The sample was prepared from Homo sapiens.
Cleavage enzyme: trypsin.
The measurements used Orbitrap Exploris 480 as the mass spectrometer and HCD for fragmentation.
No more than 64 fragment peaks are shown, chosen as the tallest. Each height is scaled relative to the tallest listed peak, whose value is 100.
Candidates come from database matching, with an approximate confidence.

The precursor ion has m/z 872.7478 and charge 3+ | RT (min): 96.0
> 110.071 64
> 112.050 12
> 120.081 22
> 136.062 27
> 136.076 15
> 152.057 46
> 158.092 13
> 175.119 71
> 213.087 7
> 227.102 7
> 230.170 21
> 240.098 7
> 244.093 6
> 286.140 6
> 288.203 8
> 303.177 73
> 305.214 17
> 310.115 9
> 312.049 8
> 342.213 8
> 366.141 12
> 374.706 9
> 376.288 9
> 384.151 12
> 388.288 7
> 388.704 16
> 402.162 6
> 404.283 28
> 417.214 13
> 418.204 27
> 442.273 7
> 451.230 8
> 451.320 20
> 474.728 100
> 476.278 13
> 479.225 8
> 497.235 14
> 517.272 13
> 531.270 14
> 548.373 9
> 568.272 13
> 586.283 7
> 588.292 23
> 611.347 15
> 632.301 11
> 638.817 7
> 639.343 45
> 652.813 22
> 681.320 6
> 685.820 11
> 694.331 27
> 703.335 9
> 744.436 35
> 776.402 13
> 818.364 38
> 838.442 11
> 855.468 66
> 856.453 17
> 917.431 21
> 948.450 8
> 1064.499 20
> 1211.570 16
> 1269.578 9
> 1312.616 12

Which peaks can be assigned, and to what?
ion	m/z
y1	175.119
y3	303.177
y4	418.204
y6	632.301
y8	818.364
y9	917.431
y10	1064.499
y11	1211.570
y12	1312.616
b2	476.278
b3	639.343
b4	776.402
b4++	388.704
b5++	417.214
b6	948.450
b6++	474.728
b7++	531.270
b8++	588.292
b9++	652.813
b10++	703.335
y1-NH3	158.092
b10-H2O++	694.331
a3	611.347
internal NE	244.093
internal GDL	286.140
internal HGD	310.115
H immonium	110.071
F immonium	120.081
Y immonium	136.076
intact tag	305.214

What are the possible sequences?
(+304.21)-NGYHGDLNETFFVGEVDDGAR (0.99)

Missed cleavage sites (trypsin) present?
No missed sites.

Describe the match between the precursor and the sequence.
The computed m/z is 872.7477; the error is therefore +0.1 ppm.

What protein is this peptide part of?
Methionine aminopeptidase 1 (METAP1, P53582), residues 226 to 246.